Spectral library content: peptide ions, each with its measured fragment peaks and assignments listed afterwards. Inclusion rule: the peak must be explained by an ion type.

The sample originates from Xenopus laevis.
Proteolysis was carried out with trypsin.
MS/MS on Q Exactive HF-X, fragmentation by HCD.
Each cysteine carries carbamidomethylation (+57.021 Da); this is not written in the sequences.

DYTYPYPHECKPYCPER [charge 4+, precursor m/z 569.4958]
1238.526 0.112 y9+
1109.486 0.085 y8+
866.880 0.176 y13++
821.361 0.326 y6+
818.348 0.070 y12++
736.823 0.668 y11++
688.295 0.210 y10++
652.286 0.062 int PHECK
578.590 0.086 y13+++ isotope
578.257 0.056 y13+++
555.233 0.059 int HECK
491.551 0.287 y11+++
459.201 0.142 y10+++
411.184 0.089 y6++
401.215 0.078 y3+
364.161 0.066 int PHE
362.133 0.076 b3-H2O+
279.097 0.130 b2+
251.103 1.000 a2+
175.119 0.171 y1+
136.076 0.626 imm Y
110.072 0.173 imm H
102.055 0.075 imm E
Posterior probability: 0.99